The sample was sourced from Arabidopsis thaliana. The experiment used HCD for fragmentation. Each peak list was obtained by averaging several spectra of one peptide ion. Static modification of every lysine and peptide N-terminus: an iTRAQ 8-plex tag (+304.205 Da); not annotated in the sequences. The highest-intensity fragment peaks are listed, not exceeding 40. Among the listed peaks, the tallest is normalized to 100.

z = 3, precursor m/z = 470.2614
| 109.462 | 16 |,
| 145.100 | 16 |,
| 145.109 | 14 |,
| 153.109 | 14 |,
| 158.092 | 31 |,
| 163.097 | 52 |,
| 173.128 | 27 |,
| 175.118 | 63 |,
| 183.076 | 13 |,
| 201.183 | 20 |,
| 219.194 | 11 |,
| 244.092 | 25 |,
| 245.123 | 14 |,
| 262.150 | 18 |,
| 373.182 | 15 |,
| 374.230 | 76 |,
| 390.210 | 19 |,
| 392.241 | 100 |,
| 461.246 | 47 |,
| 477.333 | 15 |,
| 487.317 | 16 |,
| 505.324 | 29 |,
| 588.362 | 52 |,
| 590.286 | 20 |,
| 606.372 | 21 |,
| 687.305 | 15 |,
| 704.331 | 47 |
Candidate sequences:
* SITVNEAQSR (0.99)
Molecular formula: C51[13C]7H101N18[15N]O21 | Monoisotopic mass: 1407.7625 Da | Matched intensity: 68% | Backbone bonds with an ion: 9 of 9 | From protein: Glycine-rich RNA-binding protein 7 (RBG7, Q03250) | Residues: 78-87 | Protein's organism: Arabidopsis thaliana | Order not shown by the fragments: none
Fragment matches: 158.092 = y1-NH3, 175.118 = y1, 244.092 = int. NE, 245.123 = y2-NH3, 262.150 = y2, 373.182 = y3-NH3, 390.210 = y3, 392.241 = b1, 461.246 = y4, 477.333 = a2, 487.317 = b2-H2O, 505.324 = b2, 588.362 = b3-H2O, 590.286 = y5, 606.372 = b3, 687.305 = y6-NH3, 704.331 = y6